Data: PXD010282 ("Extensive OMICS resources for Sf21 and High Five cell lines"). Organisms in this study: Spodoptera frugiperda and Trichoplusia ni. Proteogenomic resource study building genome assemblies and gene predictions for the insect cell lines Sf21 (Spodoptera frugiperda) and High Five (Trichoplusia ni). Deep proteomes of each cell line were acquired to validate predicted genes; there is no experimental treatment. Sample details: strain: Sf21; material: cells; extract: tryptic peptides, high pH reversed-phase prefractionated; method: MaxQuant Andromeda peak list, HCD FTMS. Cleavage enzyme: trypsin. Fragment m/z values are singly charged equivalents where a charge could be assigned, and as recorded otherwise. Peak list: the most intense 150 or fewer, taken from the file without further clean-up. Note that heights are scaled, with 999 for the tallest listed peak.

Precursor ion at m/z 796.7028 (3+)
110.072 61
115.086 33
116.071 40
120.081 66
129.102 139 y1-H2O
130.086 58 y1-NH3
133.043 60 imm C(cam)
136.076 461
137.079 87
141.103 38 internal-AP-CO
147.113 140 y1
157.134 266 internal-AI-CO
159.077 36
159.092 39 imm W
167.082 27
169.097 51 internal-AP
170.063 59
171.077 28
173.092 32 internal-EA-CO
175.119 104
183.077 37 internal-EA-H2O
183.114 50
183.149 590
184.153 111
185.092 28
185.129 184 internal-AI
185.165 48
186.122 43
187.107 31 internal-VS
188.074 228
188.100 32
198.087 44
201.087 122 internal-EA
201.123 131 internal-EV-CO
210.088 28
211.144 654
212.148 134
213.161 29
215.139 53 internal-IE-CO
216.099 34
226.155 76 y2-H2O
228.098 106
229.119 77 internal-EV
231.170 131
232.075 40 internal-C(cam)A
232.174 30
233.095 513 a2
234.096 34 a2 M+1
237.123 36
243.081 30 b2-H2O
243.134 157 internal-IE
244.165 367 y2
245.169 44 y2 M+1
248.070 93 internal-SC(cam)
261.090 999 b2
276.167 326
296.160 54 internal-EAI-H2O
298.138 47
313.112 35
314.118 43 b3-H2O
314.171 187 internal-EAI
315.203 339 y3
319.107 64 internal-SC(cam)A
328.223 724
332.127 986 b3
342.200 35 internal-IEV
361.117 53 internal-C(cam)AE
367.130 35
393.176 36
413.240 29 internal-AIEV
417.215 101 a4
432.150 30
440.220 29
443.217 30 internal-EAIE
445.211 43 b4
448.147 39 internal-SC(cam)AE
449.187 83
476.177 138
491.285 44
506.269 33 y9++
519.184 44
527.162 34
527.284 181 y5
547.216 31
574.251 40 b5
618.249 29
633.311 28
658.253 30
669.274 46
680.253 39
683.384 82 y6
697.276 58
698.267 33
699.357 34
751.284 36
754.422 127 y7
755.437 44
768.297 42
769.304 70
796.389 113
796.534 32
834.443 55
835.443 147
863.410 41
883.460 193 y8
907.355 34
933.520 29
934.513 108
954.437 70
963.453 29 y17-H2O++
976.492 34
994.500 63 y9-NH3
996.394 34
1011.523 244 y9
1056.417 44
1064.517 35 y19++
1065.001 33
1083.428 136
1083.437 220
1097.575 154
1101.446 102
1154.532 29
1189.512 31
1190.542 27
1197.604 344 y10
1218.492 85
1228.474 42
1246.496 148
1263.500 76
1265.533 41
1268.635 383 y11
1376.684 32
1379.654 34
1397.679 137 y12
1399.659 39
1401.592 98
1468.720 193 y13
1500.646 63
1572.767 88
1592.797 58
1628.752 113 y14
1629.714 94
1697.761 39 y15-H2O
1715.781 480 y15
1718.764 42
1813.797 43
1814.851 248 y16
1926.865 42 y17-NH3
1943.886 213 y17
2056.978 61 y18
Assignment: MEAIEVSC(cam)AEAWQEARPDAPK
Probability correct: 99%
Elemental formula: C101H158N28O35S2
Theoretical neutral mass: 2387.0886 Da
Intensity explained: 53%
Backbone bonds with an ion: 18 of 20
Precursor neutral mass: 2387.087 Da
Order taken from the database: M1-E2, P17-D18